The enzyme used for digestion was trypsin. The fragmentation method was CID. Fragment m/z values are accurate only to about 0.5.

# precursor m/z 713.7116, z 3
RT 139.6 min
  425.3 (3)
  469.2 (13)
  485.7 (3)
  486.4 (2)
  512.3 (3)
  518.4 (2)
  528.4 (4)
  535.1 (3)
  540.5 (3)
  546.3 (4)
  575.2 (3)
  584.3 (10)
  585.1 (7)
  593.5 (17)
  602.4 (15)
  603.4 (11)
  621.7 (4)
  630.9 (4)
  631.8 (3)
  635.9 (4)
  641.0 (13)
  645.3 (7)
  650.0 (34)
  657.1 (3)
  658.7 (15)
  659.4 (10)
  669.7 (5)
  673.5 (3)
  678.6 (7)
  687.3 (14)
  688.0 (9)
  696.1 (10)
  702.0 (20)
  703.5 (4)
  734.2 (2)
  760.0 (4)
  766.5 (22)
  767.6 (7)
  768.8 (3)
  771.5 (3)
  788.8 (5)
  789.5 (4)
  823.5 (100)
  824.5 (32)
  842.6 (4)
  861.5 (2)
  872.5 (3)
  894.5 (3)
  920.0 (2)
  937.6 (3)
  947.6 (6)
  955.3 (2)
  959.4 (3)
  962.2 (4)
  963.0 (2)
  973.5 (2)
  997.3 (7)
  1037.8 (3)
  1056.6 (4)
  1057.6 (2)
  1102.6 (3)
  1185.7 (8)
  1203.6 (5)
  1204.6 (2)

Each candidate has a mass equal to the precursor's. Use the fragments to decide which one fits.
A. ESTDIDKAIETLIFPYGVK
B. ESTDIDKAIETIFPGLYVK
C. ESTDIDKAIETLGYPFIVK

(C)
How many b and y ions does each candidate match? 15 for A, 14 for B and 18 for C.

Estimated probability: 99%
Fragment annotation: 823.5 -> y7, 650.0 -> b12-H2O²⁺, 824.5 -> y7 13C, 766.5 -> y6, 593.5 -> b11-H2O²⁺, 602.4 -> b11²⁺, 658.7 -> b12²⁺, 687.3 -> b13²⁺, 469.2 -> y8²⁺, 584.3 -> y10²⁺, 767.6 -> y6 13C, 947.6 -> b17²⁺, 1203.6 -> b11, 789.5 -> b7, 962.2 -> y17²⁺, 546.3 -> b5, 1037.8 -> y9, 1102.6 -> b10, 973.5 -> b9, 1204.6 -> b11 13C